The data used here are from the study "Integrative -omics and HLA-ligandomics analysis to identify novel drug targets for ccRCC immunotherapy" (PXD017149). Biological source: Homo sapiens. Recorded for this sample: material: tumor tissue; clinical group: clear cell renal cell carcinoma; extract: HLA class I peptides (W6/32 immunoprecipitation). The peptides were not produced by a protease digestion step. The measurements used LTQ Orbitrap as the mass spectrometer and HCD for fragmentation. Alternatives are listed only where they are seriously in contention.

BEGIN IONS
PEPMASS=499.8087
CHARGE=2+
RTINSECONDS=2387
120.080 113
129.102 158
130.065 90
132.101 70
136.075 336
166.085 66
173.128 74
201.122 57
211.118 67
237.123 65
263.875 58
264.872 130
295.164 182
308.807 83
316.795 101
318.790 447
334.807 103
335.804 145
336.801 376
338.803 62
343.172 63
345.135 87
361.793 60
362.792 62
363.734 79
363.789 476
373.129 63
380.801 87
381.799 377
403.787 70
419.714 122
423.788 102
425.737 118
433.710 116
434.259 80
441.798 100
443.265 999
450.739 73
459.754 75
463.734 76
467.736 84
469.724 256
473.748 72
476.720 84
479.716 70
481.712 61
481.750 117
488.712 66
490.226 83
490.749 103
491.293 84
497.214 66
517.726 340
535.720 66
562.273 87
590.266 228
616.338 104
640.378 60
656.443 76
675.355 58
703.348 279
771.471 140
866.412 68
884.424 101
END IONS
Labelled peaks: 132.101: y1; 656.443: y6; 771.471: y7; 343.172: b3; 640.378: b6; 434.259: b8^2; 211.118: b2-NH3; 491.293: p-NH3^2
Likeliest peptide: ARDALIARL, very likely, 90%
Elemental formula: C43H79N15O12
Theoretical neutral mass: 997.6033 Da
Bond coverage: 4 of 8
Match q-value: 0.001
Protein: TNFAIP3-interacting protein 2 (TNIP2, Q8NFZ5)
Position in protein: 40-48
Precursor neutral mass: 997.603 Da
Order taken from the database: A1-R2, A4-I6, A7-R8
Further peaks fit a co-eluting peptide: LSDHHIYL (2+, m/z 499.26): 201.122: b2; 295.164: y2; 590.266: b5; 703.348: b6; 866.412: b7; 884.424: y7